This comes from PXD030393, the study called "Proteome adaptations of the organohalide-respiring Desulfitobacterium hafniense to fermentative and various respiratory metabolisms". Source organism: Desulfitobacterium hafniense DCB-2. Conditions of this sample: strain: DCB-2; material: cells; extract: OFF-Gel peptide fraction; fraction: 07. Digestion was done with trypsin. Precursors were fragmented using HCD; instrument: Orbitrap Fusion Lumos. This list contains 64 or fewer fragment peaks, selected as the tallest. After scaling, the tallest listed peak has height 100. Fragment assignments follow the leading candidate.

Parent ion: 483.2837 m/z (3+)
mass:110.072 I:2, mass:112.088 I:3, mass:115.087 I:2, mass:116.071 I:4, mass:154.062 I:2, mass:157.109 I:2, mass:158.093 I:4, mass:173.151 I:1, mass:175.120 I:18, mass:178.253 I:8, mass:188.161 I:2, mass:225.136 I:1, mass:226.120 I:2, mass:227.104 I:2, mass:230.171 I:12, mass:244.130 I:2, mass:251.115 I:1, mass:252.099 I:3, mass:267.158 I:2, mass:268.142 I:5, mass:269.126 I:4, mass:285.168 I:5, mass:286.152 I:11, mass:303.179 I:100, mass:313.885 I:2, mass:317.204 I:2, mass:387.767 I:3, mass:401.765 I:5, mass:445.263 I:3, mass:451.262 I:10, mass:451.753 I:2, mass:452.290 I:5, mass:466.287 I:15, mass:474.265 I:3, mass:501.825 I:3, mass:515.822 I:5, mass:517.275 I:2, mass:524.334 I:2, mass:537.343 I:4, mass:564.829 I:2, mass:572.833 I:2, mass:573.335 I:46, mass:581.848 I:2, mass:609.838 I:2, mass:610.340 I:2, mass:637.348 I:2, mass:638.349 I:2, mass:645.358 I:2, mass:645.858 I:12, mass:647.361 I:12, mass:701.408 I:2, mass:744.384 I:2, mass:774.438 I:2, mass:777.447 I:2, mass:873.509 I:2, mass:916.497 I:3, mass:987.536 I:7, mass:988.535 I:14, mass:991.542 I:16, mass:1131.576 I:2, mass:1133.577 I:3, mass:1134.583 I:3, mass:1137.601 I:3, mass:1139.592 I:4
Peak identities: [(303.179, "y2"), (573.335, "b6++"), (175.120, "y1"), (466.287, "b4++"), (230.171, "intact tag"), (286.152, "y2-NH3"), (285.168, "y2-H2O"), (401.765, "b3++"), (515.822, "b5++"), (158.093, "y1-NH3"), (445.263, "b2"), (112.088, "R-NH3 immonium"), (317.204, "b1"), (157.109, "y1-H2O"), (517.275, "y4"), (701.408, "internal-K(+229.16)EVD")]
Candidates:
1. (+229.16)-SQK(+229.16)EVDQR (99%)
Mods: a TMT 6/10/11-plex tag on the N-terminus and a TMT 6/10/11-plex tag on K3 | Monoisotopic mass: 1446.8196 Da | Error: +6.6 ppm | Intensity explained: 57% | Cleavages seen: 7 of 7 | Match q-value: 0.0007 | Precursor neutral mass: 1446.829 Da | Order taken from the database: none